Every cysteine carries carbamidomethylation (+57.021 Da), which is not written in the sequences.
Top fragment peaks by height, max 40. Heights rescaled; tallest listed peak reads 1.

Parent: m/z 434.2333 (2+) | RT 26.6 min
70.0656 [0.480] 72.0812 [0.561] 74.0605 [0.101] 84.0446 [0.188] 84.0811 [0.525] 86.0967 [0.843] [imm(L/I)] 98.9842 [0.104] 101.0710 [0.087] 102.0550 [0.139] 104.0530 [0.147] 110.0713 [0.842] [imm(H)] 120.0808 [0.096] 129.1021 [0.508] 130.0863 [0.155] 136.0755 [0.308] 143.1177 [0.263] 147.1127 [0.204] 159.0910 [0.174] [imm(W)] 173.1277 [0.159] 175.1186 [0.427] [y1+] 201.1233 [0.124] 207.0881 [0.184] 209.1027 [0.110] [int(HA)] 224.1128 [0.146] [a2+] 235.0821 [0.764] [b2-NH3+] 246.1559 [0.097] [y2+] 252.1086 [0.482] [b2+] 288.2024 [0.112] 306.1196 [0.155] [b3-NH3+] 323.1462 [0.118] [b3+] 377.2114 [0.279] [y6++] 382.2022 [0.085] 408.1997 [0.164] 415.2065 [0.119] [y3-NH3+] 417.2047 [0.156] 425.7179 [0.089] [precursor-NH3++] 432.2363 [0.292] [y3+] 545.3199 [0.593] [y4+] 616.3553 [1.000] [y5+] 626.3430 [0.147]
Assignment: NHAIWAR (high, 99%)
Modified residues: none | Theoretical neutral mass: 866.4511 Da | Mass error: +1.1 ppm | Share of listed intensity explained: 57% | Backbone bonds with an ion: 6 of 6 | Source protein: MFI2 (MEDL_31881, A0A8S3SAT8) | Taxon: Mytilus edulis | Measured neutral mass: 866.452 Da | Order taken from the database: none

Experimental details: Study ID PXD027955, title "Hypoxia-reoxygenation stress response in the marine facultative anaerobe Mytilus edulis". The sample was obtained from Mytilus edulis. Sample details: material: digestive gland mitochondria; extract: phosphoprotein enrichment; treatment: normoxic control. Enzymatic digestion was performed using trypsin. Run on Q Exactive.